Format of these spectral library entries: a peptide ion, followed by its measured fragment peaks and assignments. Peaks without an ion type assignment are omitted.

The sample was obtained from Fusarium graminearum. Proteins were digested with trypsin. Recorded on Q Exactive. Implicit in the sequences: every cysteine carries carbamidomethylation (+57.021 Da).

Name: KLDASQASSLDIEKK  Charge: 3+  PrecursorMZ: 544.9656
[1116.5626,92] b11
[990.5499,442] y9
[919.5123,819] y8
[888.4445,157] b9
[870.4405,136] b9-H2O
[832.4802,767] y7
[801.4140,99] b8
[783.3983,121] b8-H2O
[745.4486,431] y6
[714.3791,453] b7
[697.3545,141] b7-NH3
[696.3600,148] y13++
[643.3434,733] b6
[632.3635,999] y5
[626.3177,245] b6-NH3
[625.3340,126] b6-H2O
[615.3454,69] a6
[539.2938,70] prec-NH3+++
[517.3371,478] y4
[515.2882,317] b5
[497.2749,315] b5-H2O
[460.2611,113] y8++
[428.2509,263] b4
[416.7431,106] y7++
[411.2249,72] b4-NH3
[404.2526,294] y3
[403.1839,161] SSLD internal
[392.2042,73] b8-H2O++
[386.2415,251] y3-H2O
[358.1610,108] DIE internal
[357.6949,92] b7++
[357.2144,116] b3
[322.1752,83] b6++
[316.1505,235] SLD internal
[313.1700,289] b6-H2O++
[275.2088,525] y2
[258.1457,123] b5++
[257.1974,136] y2-H2O
[249.1401,74] b5-H2O++
[229.1190,246] LD internal
[216.0982,109] SQ internal
[201.1241,204] SL internal
[173.1289,202] SL-CO internal
[159.0768,107] AS internal
[147.1132,192] y1
[130.0869,110] y1-NH3
[129.1028,932] y1-H2O
Confidence in the match: 0.99